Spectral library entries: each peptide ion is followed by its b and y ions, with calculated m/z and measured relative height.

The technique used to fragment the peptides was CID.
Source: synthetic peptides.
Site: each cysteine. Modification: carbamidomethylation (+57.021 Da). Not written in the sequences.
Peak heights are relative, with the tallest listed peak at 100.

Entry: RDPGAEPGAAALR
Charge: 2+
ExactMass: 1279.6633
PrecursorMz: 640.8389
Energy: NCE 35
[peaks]
272.135, 40 <b2>; 369.188, 2 <b3>; 426.210, 3 <b4>; 430.277, 1 <y4>; 461.723, 5 <b10++>; 497.247, 7 <b5>; 505.275, 3 <y11++>; 626.289, 28 <b6>;
655.389, 38 <y7>; 784.431, 3 <y8>; 851.401, 5 <b9>; 855.468, 2 <y9>; 912.490, 2 <y10>; 922.438, 6 <b10>; 993.475, 6 <b11>; 1009.543, 100 <y11>;
1106.559, 11 <b12>; 1124.569, 4 <y12>
END

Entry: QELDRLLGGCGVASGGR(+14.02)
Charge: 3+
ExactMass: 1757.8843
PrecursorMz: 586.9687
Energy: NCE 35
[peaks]
189.135, 1 <y1>; 231.127, 2 <y5++>; 246.156, 1 <y2>; 258.108, 3 <b2>; 303.178, 14 <y3>; 371.193, 2 <b3>; 389.187, 5 <y8++>; 390.210, 34 <y4>;
417.698, 3 <y9++>; 434.748, 4 <b7++>; 446.209, 10 <y10++>; 461.247, 100 <y5>; 463.259, 2 <b8++>; 486.219, 2 <b4>; 491.769, 5 <b9++>; 502.751, 7 <y11++>;
559.293, 4 <y12++>; 560.315, 10 <y6>; 571.785, 6 <b10++>; 600.296, 4 <b11++>; 617.337, 22 <y7>; 637.343, 15 <y13++>; 642.321, 13 <b5>; 649.830, 15 <b12++>;
685.348, 10 <b13++>; 694.857, 10 <y14++>; 728.864, 6 <b14++>; 751.399, 36 <y15++>; 755.405, 2 <b6>; 777.367, 4 <y8>; 815.920, 2 <y16++>; 834.389, 4 <y9>;
868.489, 5 <b7>; 891.410, 13 <y10>; 925.510, 1 <b8>; 982.532, 1 <b9>
END

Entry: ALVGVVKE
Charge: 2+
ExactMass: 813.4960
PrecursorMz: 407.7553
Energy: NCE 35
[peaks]
148.060, 34 <y1>; 185.128, 48 <b2>; 276.155, 11 <y2>; 284.197, 30 <b3>; 315.695, 29 <y6++>; 334.229, 23 <b7++>; 341.218, 6 <b4>; 372.237, 8 <y7++>;
375.224, 21 <y3>; 440.287, 23 <b5>; 474.292, 9 <y4>; 531.314, 68 <y5>; 539.355, 30 <b6>; 630.382, 100 <y6>; 667.450, 73 <b7>
END

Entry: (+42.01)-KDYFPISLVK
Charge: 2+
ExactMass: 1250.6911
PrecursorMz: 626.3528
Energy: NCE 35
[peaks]
246.181, 2 <y2>; 286.140, 21 <b2>; 328.721, 3 <y6++>; 359.265, 2 <y3>; 403.708, 1 <b6++>; 446.297, 9 <y4>; 447.224, 2 <b7++>; 449.203, 22 <b3>;
559.381, 3 <y5>; 596.271, 23 <b4>; 656.434, 100 <y6>; 803.503, 68 <y7>; 806.408, 4 <b6>; 893.440, 2 <b7>; 966.566, 42 <y8>; 1006.524, 6 <b8>;
1081.593, 83 <y9>; 1105.593, 8 <b9>
END